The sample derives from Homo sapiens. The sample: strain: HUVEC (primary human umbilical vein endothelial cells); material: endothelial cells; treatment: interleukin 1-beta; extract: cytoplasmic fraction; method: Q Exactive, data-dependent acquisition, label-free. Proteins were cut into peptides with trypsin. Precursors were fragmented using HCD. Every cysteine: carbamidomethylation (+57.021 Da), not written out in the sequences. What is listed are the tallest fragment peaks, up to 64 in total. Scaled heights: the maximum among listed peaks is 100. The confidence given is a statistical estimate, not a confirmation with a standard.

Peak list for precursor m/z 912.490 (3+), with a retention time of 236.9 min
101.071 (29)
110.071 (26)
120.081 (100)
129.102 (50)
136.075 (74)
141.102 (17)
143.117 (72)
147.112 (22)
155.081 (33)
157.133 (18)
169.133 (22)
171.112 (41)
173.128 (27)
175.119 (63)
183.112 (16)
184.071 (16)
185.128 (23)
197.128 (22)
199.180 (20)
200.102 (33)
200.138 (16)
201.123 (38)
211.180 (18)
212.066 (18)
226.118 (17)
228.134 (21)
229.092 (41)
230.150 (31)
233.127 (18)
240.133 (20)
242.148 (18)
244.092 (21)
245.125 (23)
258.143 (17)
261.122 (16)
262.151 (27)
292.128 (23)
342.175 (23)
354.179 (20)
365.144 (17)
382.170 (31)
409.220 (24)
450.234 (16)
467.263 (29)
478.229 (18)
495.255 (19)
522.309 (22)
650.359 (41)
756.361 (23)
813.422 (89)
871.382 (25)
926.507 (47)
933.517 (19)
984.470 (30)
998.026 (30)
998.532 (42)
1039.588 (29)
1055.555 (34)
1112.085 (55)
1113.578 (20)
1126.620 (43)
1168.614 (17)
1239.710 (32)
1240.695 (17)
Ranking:
1) GLNNLLDENRIQDLSLLYQLFSR selected as M+1 | 0.90
Modifications: none
Molecular formula: C121H196N34O38
Bonds covered: 16 of 22
Protein match: Cullin-4B (CUL4B, Q13620)
Organism: Homo sapiens
Residues the ladder does not order: G1-L2, N9-D13
Assignments:
imm(Q)	101.071
imm(F)	120.081
imm(Y)	136.075
a2+	143.117
b2+	171.112
int LS-CO	173.128
y1+	175.119
int LS-H2O	183.112
int LN-CO	200.138
int LS	201.123
int LN	228.134
int NN	229.092
int IQ	242.148
int EN	244.092
y2-NH3+	245.125
y2+	262.151
int YQ	292.128
int LNN	342.175
b4-NH3+	382.170
y3+	409.220
b5-NH3+	495.255
y4+	522.309
y5+	650.359
y6+	813.422
y7+	926.507
y15++	933.517
y16++	998.026
y16++ 13C	998.532
y8+	1039.588
y17++	1055.555
y18++	1112.085
y9+	1126.620
y19++	1168.614
y10+	1239.710